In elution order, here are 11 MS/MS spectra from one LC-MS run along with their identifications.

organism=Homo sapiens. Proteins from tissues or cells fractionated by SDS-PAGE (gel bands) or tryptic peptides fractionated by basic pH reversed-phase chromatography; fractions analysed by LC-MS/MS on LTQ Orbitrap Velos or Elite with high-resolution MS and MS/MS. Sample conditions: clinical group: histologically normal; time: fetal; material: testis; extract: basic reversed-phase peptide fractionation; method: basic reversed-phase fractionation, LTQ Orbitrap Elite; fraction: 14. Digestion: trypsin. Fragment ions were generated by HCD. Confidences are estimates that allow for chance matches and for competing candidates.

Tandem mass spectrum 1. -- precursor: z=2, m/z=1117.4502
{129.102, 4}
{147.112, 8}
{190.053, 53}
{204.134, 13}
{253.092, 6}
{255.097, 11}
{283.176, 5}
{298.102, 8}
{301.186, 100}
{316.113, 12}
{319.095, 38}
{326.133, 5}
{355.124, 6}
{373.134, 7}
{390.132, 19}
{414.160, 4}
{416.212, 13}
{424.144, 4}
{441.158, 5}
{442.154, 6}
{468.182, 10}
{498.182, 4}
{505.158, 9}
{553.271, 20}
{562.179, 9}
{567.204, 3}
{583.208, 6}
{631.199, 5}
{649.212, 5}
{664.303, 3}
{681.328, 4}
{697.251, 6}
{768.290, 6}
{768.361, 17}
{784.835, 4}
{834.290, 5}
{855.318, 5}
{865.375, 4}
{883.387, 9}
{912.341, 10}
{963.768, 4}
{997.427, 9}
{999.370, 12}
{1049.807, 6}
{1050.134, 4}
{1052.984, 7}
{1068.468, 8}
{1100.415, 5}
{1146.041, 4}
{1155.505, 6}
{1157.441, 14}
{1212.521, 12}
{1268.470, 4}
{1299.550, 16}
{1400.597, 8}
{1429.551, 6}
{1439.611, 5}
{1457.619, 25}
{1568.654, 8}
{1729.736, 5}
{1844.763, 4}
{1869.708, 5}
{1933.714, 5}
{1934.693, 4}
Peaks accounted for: 147.11 y1 +K, 204.13 y2 +G, 301.19 y3 +P, 416.21 y4 +D, 553.27 y5 +H, 681.33 y6 +Q, 768.36 y7 +S, 883.39 y8 +D, 997.43 y9 +N, 1068.47 y10 +A, 1155.51 y11 +S, 1212.52 y12 +G, 1299.55 y13 +S, 1400.60 y14 +T, 1457.62 y15 +G, 1729.74 y18 +GSQ, 865.38 y18(2+), 1933.71 b19, 129.10 y1-H2O, 283.18 y3-H2O, 664.30 y6-NH3, 1439.61 y15-H2O, 1568.65 y16-NH3, 784.84 y16-NH3(2+), 1869.71 b19-CH4SO, 253.09 internal-HD, 468.18 internal-DSQH
Peptide matches:
- [Carbamyl]-M[Oxidation]EANGSQGTSGSANDSQHDPGK, near certain
Monoisotopic mass: 2232.8938 Da | Explained intensity: 51%

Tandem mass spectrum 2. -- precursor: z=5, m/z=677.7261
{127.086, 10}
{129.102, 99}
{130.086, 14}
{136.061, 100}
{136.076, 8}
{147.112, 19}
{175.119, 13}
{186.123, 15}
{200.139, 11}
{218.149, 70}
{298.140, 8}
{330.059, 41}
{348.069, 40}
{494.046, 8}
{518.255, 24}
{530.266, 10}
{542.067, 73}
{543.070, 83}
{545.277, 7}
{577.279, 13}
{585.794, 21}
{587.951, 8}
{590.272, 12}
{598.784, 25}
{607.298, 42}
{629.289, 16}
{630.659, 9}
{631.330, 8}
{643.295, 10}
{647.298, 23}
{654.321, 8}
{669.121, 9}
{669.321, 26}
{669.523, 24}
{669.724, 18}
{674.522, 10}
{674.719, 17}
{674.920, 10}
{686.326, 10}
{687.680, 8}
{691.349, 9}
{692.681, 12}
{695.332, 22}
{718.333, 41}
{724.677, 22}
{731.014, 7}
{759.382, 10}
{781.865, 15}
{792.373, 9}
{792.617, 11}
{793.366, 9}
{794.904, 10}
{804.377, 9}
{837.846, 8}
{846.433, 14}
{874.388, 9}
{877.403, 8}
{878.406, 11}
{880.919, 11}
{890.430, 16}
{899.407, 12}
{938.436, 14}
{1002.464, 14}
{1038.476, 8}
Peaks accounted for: 147.11 y1 +K, 218.15 y2 +A, 518.26 y6, 647.30 y7 +E, 718.33 y8 +A, 846.43 y9 +K, 695.33 y14(2+), 759.38 y15(2+) +K, 794.90 y16(2+) +A, 530.27 y16(3+), 880.92 y18(2+) +GD, 1002.46 y20(2+) +EN, 724.68 y22(3+) +PA, 607.30 b12(2+), 691.35 b14(2+) +PA, 804.38 b24(3+), 129.10 y1-H2O, 130.09 y1-NH3, 200.14 y2-H2O, 629.29 y7-H2O, 686.33 y14-H2O(2+), 654.32 b7-NH3, 598.78 b12-NH3(2+), 298.14 internal-PAE
Peptide matches:
- [Carbamyl]-KGKADAGKEGNNPAENGDAKTDQAQKAEGAGDAK, very likely
Monoisotopic mass: 3383.5938 Da | Explained intensity: 42%

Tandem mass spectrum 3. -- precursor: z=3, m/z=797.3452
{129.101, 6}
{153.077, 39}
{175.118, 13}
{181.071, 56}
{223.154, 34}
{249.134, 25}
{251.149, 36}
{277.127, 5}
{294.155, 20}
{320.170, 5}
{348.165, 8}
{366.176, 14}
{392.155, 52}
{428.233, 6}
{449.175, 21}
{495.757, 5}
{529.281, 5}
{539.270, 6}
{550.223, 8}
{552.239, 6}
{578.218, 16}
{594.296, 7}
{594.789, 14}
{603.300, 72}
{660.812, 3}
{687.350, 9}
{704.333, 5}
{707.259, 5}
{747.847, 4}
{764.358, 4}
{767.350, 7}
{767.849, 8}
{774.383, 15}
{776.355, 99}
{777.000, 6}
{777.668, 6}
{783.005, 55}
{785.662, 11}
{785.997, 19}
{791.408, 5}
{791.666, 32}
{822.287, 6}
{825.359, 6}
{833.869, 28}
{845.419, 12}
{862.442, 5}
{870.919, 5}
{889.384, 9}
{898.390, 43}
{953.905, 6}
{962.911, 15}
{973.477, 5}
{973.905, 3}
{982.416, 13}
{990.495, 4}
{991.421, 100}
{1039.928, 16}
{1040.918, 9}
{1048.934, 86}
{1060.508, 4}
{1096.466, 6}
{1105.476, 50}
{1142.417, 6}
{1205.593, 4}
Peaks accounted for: 175.12 y1 +R, 791.41 y8, 862.44 y9 +A, 990.50 y10 +Q, 495.76 y10(2+), 539.27 y11(2+) +S, 1205.59 y12 +Q, 603.30 y12(2+), 660.81 y13(2+) +D, 704.33 y14(2+) +S, 747.85 y15(2+) +S, 776.36 y16(2+) +G, 833.87 y17(2+) +D, 898.39 y18(2+) +E, 962.91 y19(2+) +E, 991.42 y20(2+) +G, 1048.93 y21(2+) +D, 1105.48 y22(2+) +L, 181.07 b1 +[Carbamyl]-H, 294.16 b2 +L, 428.23 y4-NH3, 529.28 y5-NH3, 687.35 y7-NH3, 774.38 y8-NH3, 845.42 y9-NH3, 973.48 y10-NH3, 1060.51 y11-NH3, 594.30 y12-H2O(2+), 594.79 y12-NH3(2+), 767.35 y16-H2O(2+), 767.85 y16-NH3(2+), 825.36 y17-NH3(2+), 889.38 y18-H2O(2+), 953.91 y19-H2O(2+), 982.42 y20-H2O(2+), 1039.93 y21-H2O(2+), 1096.47 y22-H2O(2+), 153.08 a1, 791.67 precursor-NH3(3+)
Peptide matches:
- [Carbamyl]-HLDGEEDGSSDQSQASGTTGGRR, near certain
Monoisotopic mass: 2389.0126 Da | Explained intensity: 70%

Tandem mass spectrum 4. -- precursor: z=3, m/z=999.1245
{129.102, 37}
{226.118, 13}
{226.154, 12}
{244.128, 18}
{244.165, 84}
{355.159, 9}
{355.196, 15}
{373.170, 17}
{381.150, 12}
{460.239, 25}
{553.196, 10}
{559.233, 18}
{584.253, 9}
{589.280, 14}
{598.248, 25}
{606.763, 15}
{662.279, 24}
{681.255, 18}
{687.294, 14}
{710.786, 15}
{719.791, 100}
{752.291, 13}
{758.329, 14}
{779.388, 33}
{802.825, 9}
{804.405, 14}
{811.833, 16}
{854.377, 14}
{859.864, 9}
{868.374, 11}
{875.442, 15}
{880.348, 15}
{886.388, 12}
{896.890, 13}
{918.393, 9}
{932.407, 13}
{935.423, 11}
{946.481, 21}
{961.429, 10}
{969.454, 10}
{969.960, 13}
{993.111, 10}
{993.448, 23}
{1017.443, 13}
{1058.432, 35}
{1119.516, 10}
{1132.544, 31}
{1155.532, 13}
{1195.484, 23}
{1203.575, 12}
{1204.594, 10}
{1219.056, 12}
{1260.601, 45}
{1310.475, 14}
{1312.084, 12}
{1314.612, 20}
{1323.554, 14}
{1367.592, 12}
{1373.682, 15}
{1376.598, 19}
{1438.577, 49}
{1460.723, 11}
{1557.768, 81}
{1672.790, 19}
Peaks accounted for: 244.17 y2 +PK, 460.24 y4 +SE, 589.28 y5 +E, 804.41 y7 +SK, 875.44 y8 +A, 946.48 y9 +A, 1132.54 y11 +GE, 1203.58 y12 +A, 1260.60 y13 +G, 1373.68 y14 +L, 1460.72 y15 +S, 1557.77 y16 +P, 779.39 y16(2+), 1672.79 y17 +D, 244.13 b2 +KD, 373.17 b3 +E, 559.23 b5 +GE, 687.29 b7 +GA, 758.33 b8 +A, 886.39 b10 +GA, 1058.43 b12 +GD, 1195.48 b13 +H, 598.25 b13(2+), 1312.08 b28(2+), 129.10 y1-H2O, 226.15 y2-H2O, 355.20 y3-H2O, 226.12 b2-H2O, 355.16 b3-H2O, 868.37 b10-H2O, 993.45 precursor-NH3(3+), 381.15 internal-AGDH
Peptide matches:
- KDEGEGAAGAGDHKDPSLGAGEAASKESEPK, very likely
Monoisotopic mass: 2994.3803 Da | Explained intensity: 58%

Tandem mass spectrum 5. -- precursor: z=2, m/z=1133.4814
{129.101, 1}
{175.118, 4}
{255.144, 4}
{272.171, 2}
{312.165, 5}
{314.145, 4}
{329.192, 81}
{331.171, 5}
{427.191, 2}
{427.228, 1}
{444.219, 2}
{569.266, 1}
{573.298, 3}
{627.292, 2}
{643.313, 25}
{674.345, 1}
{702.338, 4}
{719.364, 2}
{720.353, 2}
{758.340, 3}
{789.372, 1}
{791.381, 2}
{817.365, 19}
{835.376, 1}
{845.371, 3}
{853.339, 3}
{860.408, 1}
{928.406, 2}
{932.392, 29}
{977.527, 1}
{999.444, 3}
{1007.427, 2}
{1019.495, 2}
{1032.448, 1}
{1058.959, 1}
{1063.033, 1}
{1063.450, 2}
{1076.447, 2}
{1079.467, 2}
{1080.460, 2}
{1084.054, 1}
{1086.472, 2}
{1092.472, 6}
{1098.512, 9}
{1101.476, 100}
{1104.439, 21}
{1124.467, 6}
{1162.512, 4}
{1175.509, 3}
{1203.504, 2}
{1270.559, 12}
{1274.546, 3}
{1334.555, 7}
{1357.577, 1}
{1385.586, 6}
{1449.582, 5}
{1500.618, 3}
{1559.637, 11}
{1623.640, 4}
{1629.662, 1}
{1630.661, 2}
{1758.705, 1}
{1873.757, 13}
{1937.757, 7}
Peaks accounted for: 175.12 y1 +R, 272.17 y2 +P, 329.19 y3 +G, 444.22 y4 +D, 643.31 y6 +AQ, 758.34 y7 +D, 845.37 y8 +S, 1063.45 y10 +AM[Oxidation], 1162.51 y11 +V, 1334.56 y13 +GD, 1449.58 y14 +D, 331.17 b3 +SSR, 573.30 b5 +LE, 702.34 b6 +E, 817.37 b7 +D, 932.39 b8 +D, 1104.44 b10 +GD, 1203.50 b11 +V, 1274.55 b12 +A, 1623.64 b15 +M[Oxidation]SD, 1937.76 b18 +AQD, 255.14 y2-NH3, 312.17 y3-NH3, 427.19 y4-NH3, 928.41 y9-CH4SO, 999.44 y10-CH4SO, 1098.51 y11-CH4SO, 1270.56 y13-CH4SO, 1385.59 y14-CH4SO, 1500.62 y15-CH4SO, 1629.66 y16-CH4SO, 1758.71 y17-CH4SO, 314.15 b3-NH3, 427.23 b4-NH3, 1357.58 b13-CH4SO, 1559.64 b15-CH4SO, 1873.76 b18-CH4SO, 674.35 a6, 789.37 a7, 1076.45 a10, 1175.51 a11, 1101.48 precursor-CH4SO(2+), 1124.47 precursor-H2O(2+), 1630.66 y16-CH4SO isotope
Peptide matches:
- SSRLEEDDGDVAM[Oxidation]SDAQDGPR, near certain
Monoisotopic mass: 2264.9451 Da | Explained intensity: 92%

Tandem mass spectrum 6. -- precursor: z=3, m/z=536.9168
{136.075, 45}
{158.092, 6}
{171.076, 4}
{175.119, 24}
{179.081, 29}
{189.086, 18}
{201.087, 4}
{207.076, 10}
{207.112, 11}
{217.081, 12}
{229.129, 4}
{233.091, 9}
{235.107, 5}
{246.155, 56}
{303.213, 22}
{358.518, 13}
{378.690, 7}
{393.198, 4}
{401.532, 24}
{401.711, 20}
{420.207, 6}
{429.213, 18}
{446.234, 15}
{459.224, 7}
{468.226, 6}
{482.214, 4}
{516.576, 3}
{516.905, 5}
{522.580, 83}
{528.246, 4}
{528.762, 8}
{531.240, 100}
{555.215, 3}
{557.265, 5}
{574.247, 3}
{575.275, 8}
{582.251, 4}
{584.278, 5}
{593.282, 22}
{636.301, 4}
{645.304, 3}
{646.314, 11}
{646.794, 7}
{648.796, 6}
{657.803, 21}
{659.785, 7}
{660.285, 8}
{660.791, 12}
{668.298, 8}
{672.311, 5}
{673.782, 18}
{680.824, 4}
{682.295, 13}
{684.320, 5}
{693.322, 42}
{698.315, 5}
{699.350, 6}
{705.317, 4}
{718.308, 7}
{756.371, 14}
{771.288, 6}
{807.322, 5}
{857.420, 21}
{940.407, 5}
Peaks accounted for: 175.12 y1 +R, 246.16 y2 +A, 446.23 y4 +AE, 575.28 y5 +E, 646.31 y6 +A, 401.71 y7(2+) +R, 459.22 y8(2+) +D, 401.53 y10(3+) +ER, 468.23 y12(3+) +AE, 207.08 b1 +[Carbamyl]-Y, 807.32 b6, 482.21 b7(2+) +R, 582.25 b9(2+) +AE, 682.30 b11(2+) +AE, 158.09 y1-NH3, 229.13 y2-NH3, 557.27 y5-H2O, 393.20 y7-NH3(2+), 528.76 y9-NH3(2+), 593.28 y10-NH3(2+), 657.80 y11-NH3(2+), 693.32 y12-NH3(2+), 673.78 b11-NH3(2+), 179.08 a1, 531.24 precursor-NH3(3+), 201.09 internal-AE, 136.08 imm. Y
Peptide matches:
- [Carbamyl]-YAEERDRAEAEAR, near certain
Monoisotopic mass: 1607.7288 Da | Explained intensity: 58%

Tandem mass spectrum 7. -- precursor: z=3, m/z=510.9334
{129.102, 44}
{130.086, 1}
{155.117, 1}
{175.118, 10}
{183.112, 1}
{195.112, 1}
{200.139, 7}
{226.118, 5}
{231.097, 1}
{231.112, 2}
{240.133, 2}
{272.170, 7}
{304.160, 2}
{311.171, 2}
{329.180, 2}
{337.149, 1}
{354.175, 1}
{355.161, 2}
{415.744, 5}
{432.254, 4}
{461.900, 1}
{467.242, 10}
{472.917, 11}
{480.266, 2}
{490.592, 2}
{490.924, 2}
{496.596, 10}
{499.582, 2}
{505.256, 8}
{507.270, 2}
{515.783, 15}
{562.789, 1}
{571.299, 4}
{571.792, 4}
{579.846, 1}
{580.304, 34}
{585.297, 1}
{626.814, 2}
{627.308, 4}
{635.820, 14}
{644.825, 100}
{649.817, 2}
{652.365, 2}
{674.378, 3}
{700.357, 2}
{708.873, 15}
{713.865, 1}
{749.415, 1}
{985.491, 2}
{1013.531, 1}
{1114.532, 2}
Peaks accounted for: 175.12 y1 +R, 304.16 y2 +E, 432.25 y3 +K, 674.38 y5 +LE, 415.74 y6(2+) +R, 480.27 y7(2+) +E, 515.78 y8(2+) +A, 580.30 y9(2+) +E, 644.83 y10(2+) +E, 708.87 y11(2+) +K, 472.92 y11(3+), 329.18 y5-NH3(2+), 1013.53 y8-NH3, 507.27 y8-NH3(2+), 571.30 y9-H2O(2+), 571.79 y9-NH3(2+), 635.82 y10-H2O(2+), 700.36 y11-NH3(2+), 226.12 b2-NH3, 354.18 b3-H2O, 355.16 b3-NH3, 505.26 precursor-NH3(3+)
Peptide matches:
- [Carbamyl]-AKEEAERLEKER, near certain
Monoisotopic mass: 1529.7798 Da | Explained intensity: 67%

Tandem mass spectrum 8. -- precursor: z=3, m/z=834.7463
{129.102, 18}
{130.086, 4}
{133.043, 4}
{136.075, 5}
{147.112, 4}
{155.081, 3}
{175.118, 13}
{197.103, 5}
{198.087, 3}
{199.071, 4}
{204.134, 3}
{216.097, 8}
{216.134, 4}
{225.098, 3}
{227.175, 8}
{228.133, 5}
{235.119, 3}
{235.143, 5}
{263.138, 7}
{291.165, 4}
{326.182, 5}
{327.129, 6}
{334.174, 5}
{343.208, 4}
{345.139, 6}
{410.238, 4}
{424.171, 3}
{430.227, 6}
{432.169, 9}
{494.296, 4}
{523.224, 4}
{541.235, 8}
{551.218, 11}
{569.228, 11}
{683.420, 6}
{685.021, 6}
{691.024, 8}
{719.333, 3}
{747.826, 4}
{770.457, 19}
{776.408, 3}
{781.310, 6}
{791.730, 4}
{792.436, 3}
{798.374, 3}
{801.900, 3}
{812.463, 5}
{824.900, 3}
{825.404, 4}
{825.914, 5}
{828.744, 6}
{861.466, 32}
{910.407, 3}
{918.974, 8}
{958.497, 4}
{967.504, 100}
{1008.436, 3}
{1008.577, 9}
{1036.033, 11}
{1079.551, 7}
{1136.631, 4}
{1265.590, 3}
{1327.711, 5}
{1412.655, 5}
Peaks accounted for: 175.12 y1 +R, 343.21 y3 +PA, 683.42 y6 +LLN, 812.46 y7 +E, 1008.58 y9 +PV, 1136.63 y10 +Q, 776.41 y14(2+), 861.47 y16(2+) +GL, 918.97 y17(2+) +D, 967.50 y18(2+) +P, 1036.03 y19(2+) +H, 1079.55 y20(2+) +S, 791.73 y22(3+) +SQ, 345.14 b3 +[Acetyl]-SSQ, 432.17 b4 +S, 569.23 b5 +H, 781.31 b7 +PD, 747.83 b14(2+), 910.41 b17(2+) +PVE, 326.18 y3-NH3, 958.50 y18-H2O(2+), 199.07 b2-H2O, 327.13 b3-H2O, 551.22 b5-H2O, 541.24 a5, 828.74 precursor-H2O(3+), 197.10 internal-SH-CO, 198.09 internal-SQ-H2O, 216.10 internal-SQ, 225.10 internal-SH, 227.18 internal-LL, 228.13 internal-LN, 235.12 internal-HP
Peptide matches:
- [Acetyl]-SSQSHPDGLSGRDQPVELLNPAR, near certain
Monoisotopic mass: 2501.2259 Da | Explained intensity: 66%

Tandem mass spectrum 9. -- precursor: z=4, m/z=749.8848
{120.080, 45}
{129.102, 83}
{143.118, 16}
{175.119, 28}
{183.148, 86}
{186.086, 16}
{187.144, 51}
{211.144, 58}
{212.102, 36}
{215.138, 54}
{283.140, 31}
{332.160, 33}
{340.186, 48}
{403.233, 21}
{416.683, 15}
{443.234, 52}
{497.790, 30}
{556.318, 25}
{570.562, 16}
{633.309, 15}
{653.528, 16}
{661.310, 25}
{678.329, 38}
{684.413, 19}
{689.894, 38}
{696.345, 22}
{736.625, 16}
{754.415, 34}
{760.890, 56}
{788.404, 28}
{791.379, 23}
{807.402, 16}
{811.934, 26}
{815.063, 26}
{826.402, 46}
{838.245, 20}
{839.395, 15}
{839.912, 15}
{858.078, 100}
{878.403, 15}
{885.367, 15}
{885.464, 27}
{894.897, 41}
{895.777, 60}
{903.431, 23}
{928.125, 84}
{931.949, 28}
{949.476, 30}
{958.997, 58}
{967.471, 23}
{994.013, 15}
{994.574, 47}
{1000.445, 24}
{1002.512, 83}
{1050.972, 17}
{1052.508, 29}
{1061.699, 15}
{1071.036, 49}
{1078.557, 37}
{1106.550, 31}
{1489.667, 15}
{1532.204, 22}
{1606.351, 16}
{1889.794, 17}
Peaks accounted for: 175.12 y1 +R, 443.23 y4 +PNG, 556.32 y5 +L, 684.41 y6 +K, 994.57 y9 +PNV, 497.79 y9(2+), 689.89 y12(2+) +LRD, 754.42 y13(2+) +E, 811.93 y14(2+) +D, 885.46 y15(2+) +F, 959.00 y16(2+) +F, 1002.51 y17(2+) +S, 1071.04 y18(2+) +H, 1106.55 y19(2+) +A, 791.38 y20(3+) +C[Carbamidomethyl], 815.06 y21(3+) +A, 858.08 y22(3+) +E, 895.78 y23(3+) +L, 928.13 y24(3+) +P, 696.35 y24(4+), 215.14 b2 +LT, 1489.67 b13, 187.14 a2, 183.15 internal-PL-CO, 211.14 internal-PL, 212.10 internal-PN, 340.19 internal-PLE, 120.08 imm. F
Peptide matches:
- LTPLEAC[Carbamidomethyl]AHSFFDELRDPNVKLPNGR, near certain
Monoisotopic mass: 2995.4974 Da | Explained intensity: 58%

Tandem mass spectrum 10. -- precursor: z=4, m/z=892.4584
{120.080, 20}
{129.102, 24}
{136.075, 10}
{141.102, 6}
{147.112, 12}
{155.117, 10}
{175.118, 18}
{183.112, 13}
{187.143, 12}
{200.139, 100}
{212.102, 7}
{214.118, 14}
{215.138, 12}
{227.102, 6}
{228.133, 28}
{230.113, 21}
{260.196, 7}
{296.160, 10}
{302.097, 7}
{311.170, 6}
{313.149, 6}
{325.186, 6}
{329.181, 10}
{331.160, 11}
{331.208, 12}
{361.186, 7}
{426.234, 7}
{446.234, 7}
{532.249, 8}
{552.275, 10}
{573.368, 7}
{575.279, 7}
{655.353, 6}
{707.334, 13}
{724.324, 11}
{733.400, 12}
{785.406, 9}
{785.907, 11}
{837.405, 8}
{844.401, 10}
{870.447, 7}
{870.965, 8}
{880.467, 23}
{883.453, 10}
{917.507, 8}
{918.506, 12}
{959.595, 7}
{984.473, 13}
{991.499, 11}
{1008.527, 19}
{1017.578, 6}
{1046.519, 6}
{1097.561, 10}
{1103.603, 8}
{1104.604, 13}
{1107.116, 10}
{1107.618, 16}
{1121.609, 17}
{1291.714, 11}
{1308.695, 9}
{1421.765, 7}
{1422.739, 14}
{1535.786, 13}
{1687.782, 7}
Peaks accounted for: 147.11 y1 +K, 260.20 y2 +L, 573.37 y5 +ANK, 733.40 y6 +C[Carbamidomethyl], 880.47 y7 +F, 1008.53 y8 +Q, 1121.61 y9 +L, 1291.71 y11 +GL, 1535.79 y13 +DE, 228.13 b2 +NI, 329.18 b3 +T, 129.10 y1-H2O, 991.50 y8-NH3, 311.17 b3-H2O, 200.14 a2, 187.14 internal-IT-CO, 212.10 internal-TQ-H2O, 215.14 internal-IT, 230.11 internal-TQ, 302.10 internal-DEG, 313.15 internal-TQT-H2O, 331.16 internal-TQT, 120.08 imm. F
Peptide matches:
- NITQTLMDTLKSQELESVDEGLLQFC[Carbamidomethyl]ANKLK, very likely
Monoisotopic mass: 3565.8008 Da | Explained intensity: 50%

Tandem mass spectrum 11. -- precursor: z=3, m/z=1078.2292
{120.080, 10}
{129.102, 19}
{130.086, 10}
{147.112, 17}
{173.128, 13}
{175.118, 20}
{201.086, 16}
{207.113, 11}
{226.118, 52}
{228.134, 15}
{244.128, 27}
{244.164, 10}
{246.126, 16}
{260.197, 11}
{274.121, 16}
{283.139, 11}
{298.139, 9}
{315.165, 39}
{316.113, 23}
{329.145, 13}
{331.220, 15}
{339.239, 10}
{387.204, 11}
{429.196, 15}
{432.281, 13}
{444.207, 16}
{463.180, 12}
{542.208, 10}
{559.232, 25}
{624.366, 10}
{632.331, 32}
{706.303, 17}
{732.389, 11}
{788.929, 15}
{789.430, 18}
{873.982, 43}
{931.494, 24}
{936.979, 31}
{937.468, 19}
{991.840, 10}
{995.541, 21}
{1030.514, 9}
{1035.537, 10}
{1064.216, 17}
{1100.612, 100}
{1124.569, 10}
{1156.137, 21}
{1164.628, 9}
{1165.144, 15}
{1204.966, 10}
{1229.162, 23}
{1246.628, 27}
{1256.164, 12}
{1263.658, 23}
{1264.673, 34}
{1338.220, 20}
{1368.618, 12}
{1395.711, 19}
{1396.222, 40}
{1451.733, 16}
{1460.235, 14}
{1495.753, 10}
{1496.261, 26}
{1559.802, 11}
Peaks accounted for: 175.12 y1 +R, 331.22 y2 +R, 387.20 y6(2+), 1263.66 y10, 632.33 y10(2+), 732.39 y12(2+) +TV, 788.93 y13(2+) +I, 873.98 y15(2+) +AV, 931.49 y16(2+) +D, 995.54 y17(2+) +K, 1100.61 y19(2+) +PI, 1164.63 y20(2+) +Q, 1229.16 y21(2+) +E, 1264.67 y22(2+) +A, 1338.22 y23(2+) +F, 1395.71 y24(2+) +D, 1460.24 y25(2+) +E, 1495.75 y26(2+) +A, 1451.73 b26(2+), 1246.63 y10-NH3, 1156.14 y20-NH3(2+), 1256.16 y22-NH3(2+), 201.09 internal-AE, 226.12 internal-QP, 244.13 internal-KD, 315.17 internal-KDA, 316.11 internal-AED, 329.15 internal-AEQ, 339.24 internal-PIK, 429.20 internal-LAED, 463.18 internal-AEDF, 624.37 internal-PIKDAV, 120.08 imm. F, 789.43 y13(2+) isotope, 1396.22 y24(2+) isotope, 1496.26 y26(2+) isotope
Peptide matches:
- [Acetyl]-SLAEDFAEQPIKDAVITVPVFFNQAERR, near certain
Monoisotopic mass: 3231.6564 Da | Explained intensity: 68%